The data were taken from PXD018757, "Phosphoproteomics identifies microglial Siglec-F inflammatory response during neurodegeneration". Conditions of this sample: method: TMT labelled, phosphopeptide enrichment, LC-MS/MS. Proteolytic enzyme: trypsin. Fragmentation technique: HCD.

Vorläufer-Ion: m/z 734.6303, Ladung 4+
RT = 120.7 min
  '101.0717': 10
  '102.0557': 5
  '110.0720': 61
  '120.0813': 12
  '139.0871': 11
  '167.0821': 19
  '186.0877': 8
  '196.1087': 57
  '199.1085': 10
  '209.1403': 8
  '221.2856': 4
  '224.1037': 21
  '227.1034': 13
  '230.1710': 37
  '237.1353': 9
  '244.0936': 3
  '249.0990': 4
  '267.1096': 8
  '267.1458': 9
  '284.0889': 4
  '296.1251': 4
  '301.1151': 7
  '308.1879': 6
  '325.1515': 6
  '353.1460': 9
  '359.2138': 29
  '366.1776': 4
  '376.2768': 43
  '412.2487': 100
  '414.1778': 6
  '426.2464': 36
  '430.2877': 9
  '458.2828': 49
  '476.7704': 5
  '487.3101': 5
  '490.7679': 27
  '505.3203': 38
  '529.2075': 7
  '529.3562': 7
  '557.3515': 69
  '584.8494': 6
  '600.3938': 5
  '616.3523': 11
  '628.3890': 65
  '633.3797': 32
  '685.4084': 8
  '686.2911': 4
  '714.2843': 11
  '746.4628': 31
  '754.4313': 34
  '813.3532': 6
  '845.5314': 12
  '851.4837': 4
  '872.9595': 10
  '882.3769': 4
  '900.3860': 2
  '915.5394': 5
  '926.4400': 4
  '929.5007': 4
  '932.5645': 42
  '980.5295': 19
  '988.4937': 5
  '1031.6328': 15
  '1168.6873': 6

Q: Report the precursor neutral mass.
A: Multiplying (m/z − 1.00728) by 4 gives a neutral mass of 2934.492 Da.

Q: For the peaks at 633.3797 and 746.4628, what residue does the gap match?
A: The peaks are 113.0831 apart, matching leucine or isoleucine (L/I) with residue mass 113.0841.

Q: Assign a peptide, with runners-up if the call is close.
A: (tmt)-EVVAGS(ph)PELGQDFEHVSVLQEK(tmt) (secure, 99%)

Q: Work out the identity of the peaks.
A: [(101.07, "immonium Q"), (102.06, "immonium E"), (110.07, "immonium H"), (120.08, "immonium F"), (186.09, "internal GQ"), (199.11, "internal PE-CO"), (209.14, "internal HV-CO"), (227.10, "internal PE"), (230.17, "cleaved tag"), (237.14, "internal HV"), (244.09, "internal QD"), (249.10, "internal EH-H2O"), (267.11, "internal EH"), (301.12, "internal GQD"), (308.19, "y3-H2O++"), (359.21, "b1+"), (366.18, "internal EHV"), (376.28, "y1+"), (414.18, "internal FEH"), (430.29, "a2+"), (458.28, "b2+"), (487.31, "y2-H2O+"), (505.32, "y2+"), (529.21, "internal DFEH"), (529.36, "a3+"), (557.35, "b3+"), (584.85, "y8++"), (600.39, "a4+"), (616.35, "y3-NH3+"), (628.39, "b4+"), (633.38, "y3+"), (685.41, "b5+"), (746.46, "y4+"), (754.43, "b6-H3PO4+"), (845.53, "y5+"), (851.48, "b7-H3PO4+"), (872.96, "y13++"), (915.54, "y6-NH3+"), (929.50, "y14++"), (932.56, "y6+"), (980.53, "b8-H3PO4+"), (1031.63, "y7+"), (1168.69, "y8+")]

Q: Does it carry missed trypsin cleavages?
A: Count: 0.